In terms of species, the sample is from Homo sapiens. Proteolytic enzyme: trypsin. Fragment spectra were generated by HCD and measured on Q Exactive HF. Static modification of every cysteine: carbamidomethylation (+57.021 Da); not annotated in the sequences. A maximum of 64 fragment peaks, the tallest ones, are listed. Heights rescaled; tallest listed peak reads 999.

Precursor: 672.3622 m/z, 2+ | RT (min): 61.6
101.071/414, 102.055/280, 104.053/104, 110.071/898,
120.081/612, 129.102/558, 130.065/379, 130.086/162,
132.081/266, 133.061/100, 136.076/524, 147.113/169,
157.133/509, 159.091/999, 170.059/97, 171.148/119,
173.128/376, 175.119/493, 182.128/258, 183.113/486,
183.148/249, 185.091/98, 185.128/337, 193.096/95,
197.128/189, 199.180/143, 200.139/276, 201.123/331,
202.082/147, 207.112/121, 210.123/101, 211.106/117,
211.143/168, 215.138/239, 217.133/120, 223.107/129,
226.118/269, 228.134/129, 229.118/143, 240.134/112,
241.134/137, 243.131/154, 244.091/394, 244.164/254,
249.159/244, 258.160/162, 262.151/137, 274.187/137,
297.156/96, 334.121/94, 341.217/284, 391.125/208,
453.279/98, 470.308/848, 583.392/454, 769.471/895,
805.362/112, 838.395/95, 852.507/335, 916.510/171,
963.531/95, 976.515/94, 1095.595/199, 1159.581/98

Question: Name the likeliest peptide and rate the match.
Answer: AIDQM(ox)WLPVVR (prob. 0.99)

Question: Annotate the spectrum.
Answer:
ion	m/z
imm W	159.091
y6	769.471
y4	470.308
a2	157.133
y1	175.119
y5	583.392
imm Q	101.071
b2	185.128
y7-CH4SO	852.507
DQM(ox) internal	391.125
y9-CH4SO	1095.595
y7	916.510
y2	274.187
imm M	104.053
y4-NH3	453.279
y9	1159.581